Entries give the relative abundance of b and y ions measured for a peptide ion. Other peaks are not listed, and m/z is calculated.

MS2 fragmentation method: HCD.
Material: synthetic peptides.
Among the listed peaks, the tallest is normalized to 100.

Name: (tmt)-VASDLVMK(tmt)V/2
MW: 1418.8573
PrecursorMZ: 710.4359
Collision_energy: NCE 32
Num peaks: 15
329.239 67 b1
400.276 28 b2
475.344 29 y2
487.308 6 b3
602.335 76 b4
606.385 44 y3
651.896 100 b8++
705.453 22 y4
715.419 22 b5
814.487 36 b6
818.537 52 y5
933.564 7 y6
945.528 18 b7
1020.596 25 y7
1091.633 57 y8

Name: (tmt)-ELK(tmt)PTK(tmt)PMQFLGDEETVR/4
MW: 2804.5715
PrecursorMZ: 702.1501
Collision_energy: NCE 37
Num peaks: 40
175.119 94 y1
274.187 10 y2
359.213 32 b1
375.235 31 y3
415.281 54 b3++
459.730 3 y8++
462.309 41 b6+++
472.297 18 b2
494.660 5 b7+++
504.278 25 y4
514.331 12 b5++
538.340 52 b8+++
581.026 95 b9+++
630.049 77 b10+++
633.320 86 y5
667.744 52 b11+++
686.751 17 b12+++
692.960 20 b6++
711.340 7 y12++
725.093 100 b13+++
748.347 13 y6
768.108 43 b14+++
778.768 10 y16+++
805.369 80 y7
807.007 6 b8++
811.122 47 b15+++
816.463 22 y17+++
844.804 14 b16+++
871.036 20 b9++
877.827 28 b17+++
889.969 12 y13++
918.453 51 y8
940.493 6 y14++
944.570 9 b10++
989.019 51 y15++
1065.521 42 y9
1087.137 7 b13++
1193.580 18 y10
1324.620 7 y11
1421.673 43 y12

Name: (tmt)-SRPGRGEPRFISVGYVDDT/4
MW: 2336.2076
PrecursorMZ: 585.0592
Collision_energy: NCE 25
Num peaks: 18
120.066 35 y1
235.092 25 y2
237.155 1 b2++
323.852 3 b7+++
350.119 6 y3
392.243 1 b5++
449.188 3 y4
485.275 9 b7++
494.955 2 b11+++
523.965 2 b12+++
556.988 8 b13+++
575.995 26 b14+++
630.350 100 b15+++
663.372 87 b16+++
701.715 98 b17+++
740.057 88 b18+++
863.489 1 b14++
945.021 4 b15++

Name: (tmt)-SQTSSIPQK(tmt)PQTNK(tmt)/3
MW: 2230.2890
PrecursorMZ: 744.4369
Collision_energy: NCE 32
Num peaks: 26
317.202 8 b1
376.276 12 y1
408.742 5 y5++
445.261 9 b2
490.319 8 y2
546.308 5 b3
587.371 15 y6++
591.366 12 y3
633.341 6 b4
699.927 84 y8++
708.417 100 b9++
719.425 8 y4
720.373 29 b5
756.469 4 y9++
799.985 7 y10++
816.478 78 y5
820.972 6 b11++
833.457 35 b6
843.501 11 y11++
871.496 5 b12++
894.025 8 y12++
928.518 5 b13++
958.054 7 y13++
1058.568 4 b8
1173.736 4 y6
1398.847 10 y8